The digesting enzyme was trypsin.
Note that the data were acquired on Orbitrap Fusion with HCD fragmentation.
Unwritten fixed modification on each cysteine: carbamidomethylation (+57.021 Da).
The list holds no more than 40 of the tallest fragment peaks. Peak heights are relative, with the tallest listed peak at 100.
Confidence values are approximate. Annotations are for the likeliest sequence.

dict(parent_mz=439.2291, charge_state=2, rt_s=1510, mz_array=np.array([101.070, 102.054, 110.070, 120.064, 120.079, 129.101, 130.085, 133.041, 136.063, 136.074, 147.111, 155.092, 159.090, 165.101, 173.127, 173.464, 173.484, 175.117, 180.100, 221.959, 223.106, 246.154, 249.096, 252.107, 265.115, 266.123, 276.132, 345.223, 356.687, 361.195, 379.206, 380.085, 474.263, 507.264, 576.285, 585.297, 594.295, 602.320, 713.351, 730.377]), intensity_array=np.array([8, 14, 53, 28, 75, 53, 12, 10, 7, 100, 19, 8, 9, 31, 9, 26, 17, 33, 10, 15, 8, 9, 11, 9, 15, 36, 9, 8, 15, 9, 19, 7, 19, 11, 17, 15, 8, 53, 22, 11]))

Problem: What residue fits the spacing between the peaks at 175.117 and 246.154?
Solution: Spacing 71.037 -> alanine (A), residue mass 71.037.

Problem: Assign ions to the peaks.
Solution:
mz,ion
175.117,y1 +R
246.154,y2 +A
345.223,y3 +V
474.263,y4 +E
602.320,y5 +Q
730.377,y6 +Q
276.132,b2 +FQ
585.297,y5-NH3
713.351,y6-NH3
356.687,y6-H2O^2+
101.070,Imm-Q
102.054,Imm-E
120.079,Imm-F

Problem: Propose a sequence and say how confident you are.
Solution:
#1 FQQEVAR (prob. 99%)

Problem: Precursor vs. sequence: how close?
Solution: Compared with the calculated m/z (439.2300), the error amounts to -2.0 ppm.

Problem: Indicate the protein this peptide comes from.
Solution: Endoplasmic reticulum resident 44 (ROHU_004992, A0A498NEK6), residues 288 to 294.

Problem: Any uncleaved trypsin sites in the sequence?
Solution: None were missed.